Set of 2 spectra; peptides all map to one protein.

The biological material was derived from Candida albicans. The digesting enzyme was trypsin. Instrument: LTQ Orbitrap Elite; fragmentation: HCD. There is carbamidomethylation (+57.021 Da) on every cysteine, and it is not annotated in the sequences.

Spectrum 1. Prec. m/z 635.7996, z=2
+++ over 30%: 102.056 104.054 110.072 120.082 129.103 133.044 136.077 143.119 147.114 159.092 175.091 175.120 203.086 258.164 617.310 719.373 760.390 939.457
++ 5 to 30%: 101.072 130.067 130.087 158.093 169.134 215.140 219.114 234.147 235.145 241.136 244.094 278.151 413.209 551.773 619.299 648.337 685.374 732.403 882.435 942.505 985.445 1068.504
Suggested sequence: MAEGYASEVSAR (probable, 90%)
Fragment assignments: 102.056: imm. E, 104.054: imm. M, 136.077: imm. Y, 158.093: y1-NH3, 175.091: a2, 175.120: y1, 203.086: b2, 648.337: y6, 719.373: y7, 882.435: y8, 939.457: y9, 1068.504: y10

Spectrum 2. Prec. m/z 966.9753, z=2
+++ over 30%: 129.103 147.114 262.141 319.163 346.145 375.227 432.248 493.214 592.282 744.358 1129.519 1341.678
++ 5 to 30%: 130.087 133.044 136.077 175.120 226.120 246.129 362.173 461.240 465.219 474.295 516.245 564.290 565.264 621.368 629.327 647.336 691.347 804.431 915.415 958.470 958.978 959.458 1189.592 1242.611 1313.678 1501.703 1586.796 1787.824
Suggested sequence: RTEELN[Deamidated]GNVDIVCIGDK (confident, 99%)
Fragment assignments: 129.103: y1-H2O, 130.087: y1-NH3, 133.044: imm. C(cam), 147.114: y1, 262.141: y2, 319.163: y3, 432.248: y4, 516.245: b4, 565.264: b10++, 592.282: y5, 629.327: b5, 691.347: y6, 744.358: b6, 804.431: y7, 915.415: b8, 958.470: precursor-NH3++, 958.978: precursor-NH3++ iso1, 1129.519: b10, 1189.592: y11, 1242.611: b11, 1313.678: a12, 1341.678: b12, 1501.703: b13

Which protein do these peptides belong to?
ATP synthase subunit gamma (ATP3, A0A1D8PRY3).

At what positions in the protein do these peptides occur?
RTEELNGNVDIVCIGDK (117-133), MAEGYASEVSAR (238-249).

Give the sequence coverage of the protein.
Of 294 residues, they cover 29 (10%).